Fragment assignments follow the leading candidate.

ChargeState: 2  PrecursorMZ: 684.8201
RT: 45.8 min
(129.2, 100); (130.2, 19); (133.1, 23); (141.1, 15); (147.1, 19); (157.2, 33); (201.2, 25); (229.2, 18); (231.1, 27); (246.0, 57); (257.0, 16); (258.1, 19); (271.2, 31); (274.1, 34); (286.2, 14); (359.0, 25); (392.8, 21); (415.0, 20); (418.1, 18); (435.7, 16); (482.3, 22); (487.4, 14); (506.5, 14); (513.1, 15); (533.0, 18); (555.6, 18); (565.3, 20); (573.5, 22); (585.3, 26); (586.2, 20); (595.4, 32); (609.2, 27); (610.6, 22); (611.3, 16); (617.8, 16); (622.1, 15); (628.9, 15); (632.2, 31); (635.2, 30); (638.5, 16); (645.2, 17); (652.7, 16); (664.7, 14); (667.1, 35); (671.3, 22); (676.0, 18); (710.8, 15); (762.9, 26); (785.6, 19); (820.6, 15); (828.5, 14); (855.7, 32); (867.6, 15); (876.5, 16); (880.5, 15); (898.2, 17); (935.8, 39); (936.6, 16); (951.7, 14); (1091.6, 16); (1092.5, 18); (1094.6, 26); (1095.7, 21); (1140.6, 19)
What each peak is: y1 147.1; y2 246.0; y8 867.6; b6 573.5; b9 935.8; y1-H2O 129.2; y2-NH3 229.2; precursor-H2O^2 676.0; b9 isotope 936.6
Candidate: GEMLAAM[Oxidation]QSMGVK
Certainty: likely, 80%
Runners-up: GEMLAAMQSM[Oxidation]GVK [unlikely, 10%]
Localization is not certain.
Source protein: Glutamine synthetase (glnA, A0A1S1P5A7); Protein positions: 195-207; Organism: Methylorubrum extorquens

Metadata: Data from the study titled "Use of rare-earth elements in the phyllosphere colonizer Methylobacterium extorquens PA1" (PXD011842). The sample was sourced from Methylorubrum extorquens PA1. The sample: strain: PA1; material: bacterial cells. The proteins underwent trypsin digestion. Spectra were acquired by HCD fragmentation; the instrument was Orbitrap Fusion. Expect fragment mass errors of up to 0.5 m/z.